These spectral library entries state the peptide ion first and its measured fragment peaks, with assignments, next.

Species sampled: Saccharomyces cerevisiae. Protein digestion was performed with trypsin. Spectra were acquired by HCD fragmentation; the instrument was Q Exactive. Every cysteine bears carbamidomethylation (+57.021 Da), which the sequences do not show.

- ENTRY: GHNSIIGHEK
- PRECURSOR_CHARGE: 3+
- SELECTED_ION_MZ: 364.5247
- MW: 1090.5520
86.097(999) (imm L/I)
470.236(331) (y4)
195.088(303) (b2)
396.163(224) (b4)
241.130(201)
84.082(199) (imm K-NH3)
129.103(186) (y1-H2O)
583.320(178) (y5)
110.072(161) (imm H)
272.172(159)
147.113(153) (y1)
491.236(118) (b5-H2O)
136.076(108)
378.152(105) (b4-H2O)
343.500(92)
130.087(89) (y1-NH3)
324.130(87) (GHE internal)
232.124(83)
509.246(80) (b5)
178.061(78)
276.155(75) (y2)
198.093(74)
258.145(74) (y2-H2O)
309.131(73) (b3)
356.212(73)
308.171(70) (IGH internal)
167.093(67) (a2)
435.200(65)
207.112(62) (y3(2+))
292.164(62) (y5(2+))
413.212(62) (y3)
348.661(57)
173.129(56)
437.215(53) (IGHE internal)
481.253(51) (a5)
418.142(49)
87.056(47) (imm N)
175.119(46)
114.043(46)
84.045(45) (imm E-H2O)
How sure: very high

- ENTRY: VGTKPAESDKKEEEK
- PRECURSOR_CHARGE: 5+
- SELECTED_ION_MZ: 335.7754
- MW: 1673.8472
129.103(999) (a2)
496.749(481) (y8(2+))
645.316(403) (y11(2+))
394.953(354)
394.703(345)
390.200(280)
395.720(265) (y6(2+))
147.113(264) (y1)
390.450(243)
430.547(237) (y11(3+))
473.244(215) (y12(3+))
130.087(180) (y1-NH3)
596.790(155) (y10(2+))
317.933(154)
304.188(146)
331.502(145) (y8(3+))
131.082(138) (GT-CO internal)
258.145(128) (b3)
552.265(128) (y9-H2O(2+))
662.338(120) (y5)
541.336(120)
561.272(117) (y9(2+))
243.119(114)
159.077(113) (GT internal)
385.698(112)
385.947(105)
467.573(104)
326.707(103)
636.311(101) (y11-H2O(2+))
380.446(100)
455.260(95)
327.690(92)
323.160(92) (y5-NH3(2+))
205.133(86)
380.697(86)
320.172(85)
258.473(83)
487.746(80) (y8-H2O(2+))
327.649(79)
500.198(77) (PAESD internal)
How sure: high

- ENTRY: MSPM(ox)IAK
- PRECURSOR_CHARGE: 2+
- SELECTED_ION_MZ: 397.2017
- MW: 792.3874
104.053(999) (imm M)
191.085(837) (a2)
86.097(696) (imm L/I)
575.322(642) (y5)
136.076(586)
288.165(556) (y5(2+))
146.064(511)
72.082(395)
219.080(371) (b2)
511.324(360) (y5-CH4SO)
56.050(310)
187.144(296)
490.771(252)
147.113(240) (y1)
662.355(231) (y6)
249.160(227)
519.277(225)
387.708(221)
129.102(218) (y1-H2O)
84.081(212) (imm K-NH3)
185.165(201)
581.267(200)
175.119(171)
327.516(148)
182.081(146)
70.066(144) (imm P)
130.087(129) (y1-NH3)
245.096(120) (PM(ox) internal)
598.353(113) (y6-CH4SO)
256.167(112) (y5-CH4SO(2+))
84.045(109)
165.055(105)
455.237(103)
429.216(101) (PM(ox)IA internal)
358.180(99) (PM(ox)I internal)
61.012(98)
489.243(94)
331.234(90) (y3)
223.108(84)
387.204(80)
How sure: high

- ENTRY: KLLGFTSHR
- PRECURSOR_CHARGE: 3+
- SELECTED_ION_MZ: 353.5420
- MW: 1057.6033
84.082(999) (imm K-NH3)
86.097(754) (imm L/I)
120.081(461) (imm F)
129.103(428)
399.210(270) (y3)
136.076(257)
74.061(243) (imm T)
500.258(234) (y4)
344.695(217)
593.341(207)
244.166(190)
522.305(187)
704.347(186) (y6)
175.119(177) (y1)
187.144(177)
147.113(141)
199.181(122)
177.102(122)
84.045(119)
347.868(115) (precursor-NH3(3+))
157.134(102)
312.178(97) (y2)
577.315(95)
130.087(78)
197.165(70)
409.221(69) (y7(2+))
606.336(61)
185.129(61)
412.291(58) (b4)
102.056(55)
215.140(53)
250.633(53) (y4(2+))
559.366(49) (b5)
110.072(48) (imm H)
343.673(47) (y6-H2O(2+))
201.124(46)
395.266(45) (b4-NH3)
341.862(44)
200.108(44) (y3(2+))
231.114(43)
How sure: very high